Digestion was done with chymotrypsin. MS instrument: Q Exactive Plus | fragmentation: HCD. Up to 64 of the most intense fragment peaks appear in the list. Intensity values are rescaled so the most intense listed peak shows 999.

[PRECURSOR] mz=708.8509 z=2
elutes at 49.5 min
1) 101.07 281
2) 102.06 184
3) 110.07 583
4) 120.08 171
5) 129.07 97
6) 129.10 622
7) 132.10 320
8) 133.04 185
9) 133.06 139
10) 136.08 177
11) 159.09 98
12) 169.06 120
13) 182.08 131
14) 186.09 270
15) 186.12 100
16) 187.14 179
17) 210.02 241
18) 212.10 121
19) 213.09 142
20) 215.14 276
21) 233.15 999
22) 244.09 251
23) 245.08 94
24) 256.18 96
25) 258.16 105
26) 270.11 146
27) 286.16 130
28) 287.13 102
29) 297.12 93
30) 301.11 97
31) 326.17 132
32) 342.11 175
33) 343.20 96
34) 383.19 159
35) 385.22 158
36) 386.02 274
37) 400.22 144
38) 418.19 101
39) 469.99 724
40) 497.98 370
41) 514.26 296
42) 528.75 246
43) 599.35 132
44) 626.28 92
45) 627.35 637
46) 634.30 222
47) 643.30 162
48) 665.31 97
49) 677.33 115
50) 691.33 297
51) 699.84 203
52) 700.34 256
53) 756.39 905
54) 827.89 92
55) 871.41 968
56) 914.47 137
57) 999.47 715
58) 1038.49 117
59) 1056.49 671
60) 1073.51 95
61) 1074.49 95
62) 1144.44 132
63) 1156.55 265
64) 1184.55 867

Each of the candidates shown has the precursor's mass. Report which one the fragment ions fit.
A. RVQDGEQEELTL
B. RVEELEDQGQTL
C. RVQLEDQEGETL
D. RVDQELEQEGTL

The answer is B. For the b and y ions, the match counts are 5 for A, 13 for B, 5 for C and 5 for D.

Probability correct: 99%
Peak annotations:
- 101.07: imm(Q)
- 102.06: imm(E)
- 132.10: y1
- 186.09: int QG
- 215.14: y2-H2O
- 233.15: y2
- 244.09: int DQ
- 245.08: int ED
- 256.18: b2
- 287.13: int GQT
- 301.11: int DQG
- 343.20: y3-H2O
- 385.22: b3
- 400.22: y4-H2O
- 514.26: b4
- 528.75: b9^2+
- 599.35: a5
- 627.35: b5
- 634.30: b11-H2O^2+
- 643.30: b11^2+
- 699.84: precursor-H2O^2+
- 700.34: precursor-H2O^2+ isotope
- 756.39: b6
- 871.41: b7
- 999.47: b8
- 1038.49: b9-H2O
- 1056.49: b9
- 1156.55: a10
- 1184.55: b10